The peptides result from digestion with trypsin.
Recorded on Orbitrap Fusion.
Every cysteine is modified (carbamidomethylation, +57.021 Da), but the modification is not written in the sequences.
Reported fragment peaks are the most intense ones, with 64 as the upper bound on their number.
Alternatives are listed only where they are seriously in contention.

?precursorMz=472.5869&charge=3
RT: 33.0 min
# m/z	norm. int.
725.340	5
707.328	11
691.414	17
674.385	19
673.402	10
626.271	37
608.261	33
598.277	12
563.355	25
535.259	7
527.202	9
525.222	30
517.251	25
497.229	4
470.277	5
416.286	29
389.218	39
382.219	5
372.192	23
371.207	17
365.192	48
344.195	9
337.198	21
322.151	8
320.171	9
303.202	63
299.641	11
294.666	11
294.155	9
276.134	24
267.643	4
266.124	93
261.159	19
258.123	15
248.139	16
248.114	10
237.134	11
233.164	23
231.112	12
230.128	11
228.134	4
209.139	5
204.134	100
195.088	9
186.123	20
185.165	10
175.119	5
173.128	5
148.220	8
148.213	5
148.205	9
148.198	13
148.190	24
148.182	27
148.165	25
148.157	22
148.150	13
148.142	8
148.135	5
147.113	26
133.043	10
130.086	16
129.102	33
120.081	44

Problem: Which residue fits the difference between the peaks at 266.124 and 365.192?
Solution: The match is valine (V): gap 99.068, residue mass 99.068.

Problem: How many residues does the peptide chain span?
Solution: Residue count: 13.

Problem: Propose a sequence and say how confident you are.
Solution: AGHVCTVQFLVGK [99%]

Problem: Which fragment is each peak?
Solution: 204.134 is y2+ | 266.124 is b3+ | 303.202 is y3+ | 365.192 is b4+ | 120.081 is imm(F) | 389.218 is internal-QFL | 626.271 is b6+ | 608.261 is b6-H2O+ | 129.102 is y1-H2O+ | 525.222 is b5+ | 416.286 is y4+ | 147.113 is y1+ | 563.355 is y5+ | 276.134 is internal-QF | 233.164 is internal-FL-CO | 337.198 is a4+ | 186.123 is y2-H2O+ | 674.385 is y6-NH3+ | 261.159 is internal-FL | 691.414 is y6+ | 130.086 is y1-NH3+ | 248.139 is internal-QF-CO | 598.277 is a6+ | 707.328 is b7-H2O+ | 237.134 is internal-HV | 133.043 is imm(C(cam)) | 248.114 is b3-H2O+ | 294.155 is internal-GHV | 195.088 is internal-GH | 209.139 is internal-HV-CO | 725.340 is b7+ | 497.229 is a5+ | 228.134 is internal-VQ

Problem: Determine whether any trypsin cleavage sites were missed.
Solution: None.